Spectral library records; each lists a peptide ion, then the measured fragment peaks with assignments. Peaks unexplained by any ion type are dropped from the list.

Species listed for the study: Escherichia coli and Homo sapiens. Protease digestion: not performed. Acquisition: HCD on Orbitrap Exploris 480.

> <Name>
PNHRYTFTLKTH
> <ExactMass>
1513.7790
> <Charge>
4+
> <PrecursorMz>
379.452
Product m/z & Abundance % & Ion \\
110.071 & 57 & H immonium \\
120.081 & 49 & F immonium \\
136.076 & 36 & Y immonium \\
156.077 & 100 & y_1 \\
212.103 & 9 & b_2 \\
239.114 & 19 & y_2-H2O \\
257.124 & 47 & y_2 \\
374.951 & 10 & prec-H2O^4+ \\
375.199 & 13 & prec-NH3^4+ \\
376.187 & 12 & b_6-H2O^2+ \\
435.235 & 26 & y_10^3+ \\
458.727 & 22 & b_7^2+ \\
473.248 & 30 & y_11^3+ \\
498.307 & 18 & y_4 \\
509.251 & 11 & b_8^2+ \\
509.756 & 11 & b_8^2+ isotope \\
599.351 & 15 & y_5 \\
Certainty: almost certain, 99%